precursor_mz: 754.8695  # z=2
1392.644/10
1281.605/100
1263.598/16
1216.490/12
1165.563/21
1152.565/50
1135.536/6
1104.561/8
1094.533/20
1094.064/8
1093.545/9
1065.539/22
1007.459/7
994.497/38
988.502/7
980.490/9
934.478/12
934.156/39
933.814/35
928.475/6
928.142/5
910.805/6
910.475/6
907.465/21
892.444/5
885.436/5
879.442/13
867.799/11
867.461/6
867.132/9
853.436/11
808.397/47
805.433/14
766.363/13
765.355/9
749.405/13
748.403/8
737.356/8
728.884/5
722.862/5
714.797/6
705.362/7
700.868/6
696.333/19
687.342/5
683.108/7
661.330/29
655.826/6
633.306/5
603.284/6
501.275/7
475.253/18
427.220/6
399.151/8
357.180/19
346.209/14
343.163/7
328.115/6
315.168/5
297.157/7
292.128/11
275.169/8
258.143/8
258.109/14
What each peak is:
m/z 258.109: QE internal
m/z 258.143: y2-NH3
m/z 275.169: y2
m/z 346.209: y3
m/z 357.180: b3
m/z 475.253: y4
m/z 661.330: y5
m/z 696.333: y12-H2O^2
m/z 808.397: y6
m/z 907.465: y7
m/z 994.497: y8
m/z 1065.539: y9
m/z 1135.536: y10-NH3
m/z 1152.565: y10
m/z 1263.598: y11-H2O
m/z 1281.605: y11
m/z 1392.644: y12-NH3
Sequence: VQESASVFWEAQK 0.99
Modifications: none | Formula: C68H101N17O22 | Calculated mass: 1507.7307 Da | Backbone bonds with an ion: 10 of 12

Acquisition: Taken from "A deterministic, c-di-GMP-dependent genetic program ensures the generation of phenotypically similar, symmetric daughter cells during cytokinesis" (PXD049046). The material is from Myxococcus xanthus. Recorded for this sample: material: cells; treatment: biotin 100 µM and cephalexin 35 µg/ml; time: 4 h; medium: 1% CTT liquid medium; extract: streptavidin enrichment of biotinylated proteins, on-bead tryptic digest. The digest was prepared with trypsin. The instrument was Orbitrap Exploris 480, and the fragmentation method was HCD.